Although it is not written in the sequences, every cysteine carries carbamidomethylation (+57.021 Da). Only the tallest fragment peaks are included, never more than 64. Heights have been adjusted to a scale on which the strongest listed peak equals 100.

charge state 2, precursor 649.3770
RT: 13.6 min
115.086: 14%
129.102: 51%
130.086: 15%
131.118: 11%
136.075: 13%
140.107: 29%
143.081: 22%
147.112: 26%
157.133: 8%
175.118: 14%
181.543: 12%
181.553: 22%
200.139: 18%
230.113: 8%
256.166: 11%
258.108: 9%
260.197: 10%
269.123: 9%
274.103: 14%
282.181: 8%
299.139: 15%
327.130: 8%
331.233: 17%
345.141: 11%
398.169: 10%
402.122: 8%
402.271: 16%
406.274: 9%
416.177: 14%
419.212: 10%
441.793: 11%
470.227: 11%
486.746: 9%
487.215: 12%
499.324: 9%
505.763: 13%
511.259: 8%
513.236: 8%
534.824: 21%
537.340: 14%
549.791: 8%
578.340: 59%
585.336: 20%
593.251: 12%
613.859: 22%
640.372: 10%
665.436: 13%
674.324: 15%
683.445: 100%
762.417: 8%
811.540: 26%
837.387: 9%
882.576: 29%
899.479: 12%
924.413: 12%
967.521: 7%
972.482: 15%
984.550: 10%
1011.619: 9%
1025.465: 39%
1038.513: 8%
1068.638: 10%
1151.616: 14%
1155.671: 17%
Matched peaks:
| m/z | ion |
|---|---|
| 147.112 | y1 +K |
| 331.233 | y2 +K(+56.03) |
| 402.271 | y3 +A |
| 683.445 | y5 +PK(+56.03) |
| 811.540 | y6 +K |
| 406.274 | y6(2+) |
| 882.576 | y7 +A |
| 441.793 | y7(2+) |
| 1011.619 | y8 +E |
| 1068.638 | y9 +G |
| 534.824 | y9(2+) |
| 1155.671 | y10 +S |
| 578.340 | y10(2+) |
| 613.859 | y11(2+) +A |
| 143.081 | b2 +AA |
| 230.113 | b3 +S |
| 416.177 | b5 +GE |
| 487.215 | b6 +A |
| 967.521 | b10 |
| 129.102 | y1-H2O |
| 130.086 | y1-NH3 |
| 269.123 | b4-H2O |
| 398.169 | b5-H2O |
| 115.086 | a2 |
| 640.372 | prec-H2O(2+) |
| 200.139 | int(AK) |
| 256.166 | int(K(+56.03)A) |
| 258.108 | int(GEA) |
| 274.103 | int(SGE) |
| 282.181 | int(PK(+56.03)) |
| 345.141 | int(ASGE) |
| 537.340 | int(PK(+56.03)AK(+56.03)) |
Plausible peptides:
1) AASGEAKPK(+56.03)AK(+56.03)K	90%
Elemental formula: C57H100N16O18
Calculated monoisotopic mass: 1296.7402 Da
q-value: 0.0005
Order not fixed by the main ion series: P8-K9

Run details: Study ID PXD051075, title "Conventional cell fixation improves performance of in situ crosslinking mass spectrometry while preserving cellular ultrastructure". The study covers Escherichia coli and Homo sapiens. The sample: strain: A549; material: cells; treatment: 4% formaldehyde fixation; dose: 1 mM labeling reagent; time: 30 min labeling; medium: Ham's F-12K with 10% FBS. The protein sample was treated with trypsin for digestion. Fragmentation by HCD; spectra measured on Orbitrap Eclipse.